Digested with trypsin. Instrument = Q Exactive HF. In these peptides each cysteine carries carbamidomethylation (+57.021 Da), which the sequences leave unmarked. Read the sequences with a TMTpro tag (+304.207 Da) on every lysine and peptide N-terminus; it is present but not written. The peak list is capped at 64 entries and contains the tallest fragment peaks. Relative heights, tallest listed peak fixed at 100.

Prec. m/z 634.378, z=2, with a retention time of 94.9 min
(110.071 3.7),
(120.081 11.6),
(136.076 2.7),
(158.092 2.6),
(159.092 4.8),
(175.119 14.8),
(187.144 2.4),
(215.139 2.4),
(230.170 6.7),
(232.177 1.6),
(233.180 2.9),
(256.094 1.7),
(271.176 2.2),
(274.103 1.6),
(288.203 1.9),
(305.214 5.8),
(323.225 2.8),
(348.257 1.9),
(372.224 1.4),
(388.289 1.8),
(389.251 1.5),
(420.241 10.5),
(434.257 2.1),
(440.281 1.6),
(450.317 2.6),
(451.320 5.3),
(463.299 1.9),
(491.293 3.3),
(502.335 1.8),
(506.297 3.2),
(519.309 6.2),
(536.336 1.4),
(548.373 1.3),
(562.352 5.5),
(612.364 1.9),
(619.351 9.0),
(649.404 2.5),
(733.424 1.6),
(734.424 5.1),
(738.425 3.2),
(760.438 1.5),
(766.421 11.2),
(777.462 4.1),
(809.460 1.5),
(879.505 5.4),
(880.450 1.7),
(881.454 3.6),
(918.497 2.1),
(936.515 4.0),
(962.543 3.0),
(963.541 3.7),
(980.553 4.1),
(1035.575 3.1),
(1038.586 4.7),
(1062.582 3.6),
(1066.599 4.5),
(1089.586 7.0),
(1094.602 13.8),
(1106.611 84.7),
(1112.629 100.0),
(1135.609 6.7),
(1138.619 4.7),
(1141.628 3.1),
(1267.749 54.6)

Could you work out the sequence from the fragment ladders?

The precursor's neutral mass is 1266.741 Da, given m/z 634.378 and charge 2+.

With water plus a proton (19.018) as the starting point, the y ladder from the C-terminus reads:
y1 175.119: +156.101 = R
y2 288.203: +113.084 = L/I
y3 389.251: +101.048 = T
y4 502.335: +113.084 = L/I
y5 649.404: +147.069 = F
y6 777.462: +128.058 = Q
Difference between MH+ and the last y ion: 490.29 = W with the terminal +304.21

From the N-terminus, the b series, with one proton (1.007) as its origin:
b1 491.293: +490.286 = W with the terminal +304.21
b2 619.351: +128.058 = Q
b3 766.421: +147.070 = F
b4 879.505: +113.084 = L/I
b5 980.553: +101.048 = T
What is left from the last b ion to MH+ less water: 269.19 = a gap (could be L/I + R, in either order)

WQFLTLR, calculated mass 1266.741 Da, is the peptide that was matched. Caveat: nothing in these steps tells L from I.

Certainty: secure, 99%
Annotation: {"y1": 175.12, "y2": 288.20, "y3": 389.25, "y4": 502.34, "y5": 649.40, "y6": 777.46, "b1": 491.29, "b2": 619.35, "b3": 766.42, "b4": 879.51, "b5": 980.55, "y1-NH3": 158.09, "y2-NH3": 271.18, "y3-NH3": 372.22, "y6-NH3": 760.44, "b5-H2O": 962.54, "a1": 463.30, "a3": 738.43, "parent": 1267.75, "imm(F)": 120.08, "imm(W)": 159.09, "tag ion": 305.21}